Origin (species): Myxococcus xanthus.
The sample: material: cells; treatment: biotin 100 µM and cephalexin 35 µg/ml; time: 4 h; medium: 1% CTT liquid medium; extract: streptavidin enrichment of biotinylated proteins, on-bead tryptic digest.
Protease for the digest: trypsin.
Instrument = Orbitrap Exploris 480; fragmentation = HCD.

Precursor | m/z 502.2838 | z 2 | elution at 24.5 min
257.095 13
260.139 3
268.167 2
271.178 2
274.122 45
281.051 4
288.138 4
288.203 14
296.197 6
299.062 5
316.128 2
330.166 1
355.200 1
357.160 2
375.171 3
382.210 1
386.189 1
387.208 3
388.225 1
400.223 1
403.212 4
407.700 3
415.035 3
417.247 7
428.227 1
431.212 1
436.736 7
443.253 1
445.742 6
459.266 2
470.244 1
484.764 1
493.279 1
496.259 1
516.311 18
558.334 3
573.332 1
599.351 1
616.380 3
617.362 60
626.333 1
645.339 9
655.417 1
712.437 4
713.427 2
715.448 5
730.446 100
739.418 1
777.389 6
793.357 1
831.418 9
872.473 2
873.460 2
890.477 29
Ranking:
1) LC(cam)LTVELR (99%)
Modifications: carbamidomethylation on C2
Chemical formula: C43H78N12O13S
Theoretical neutral mass: 1002.5532 Da
Error: -0.2 ppm
Order taken from the database: L7-R8
Identified fragments:
  730.446 y_6
  617.362 y_5
  274.122 b_2
  890.477 y_7
  516.311 y_4
  288.203 y_2
  417.247 y_3
  436.736 y_7-18^2+
  445.742 y_7^2+
  712.437 y_6-18
  387.208 b_3
  375.171 internal C(cam)LT
  271.178 y_2-17
  872.473 y_7-18
  357.160 internal C(cam)LT-18
  599.351 y_5-18
  470.244 b_4-18
  400.223 y_3-17
  493.279 precursor-18^2+
  443.253 internal LTVE
  330.166 internal TVE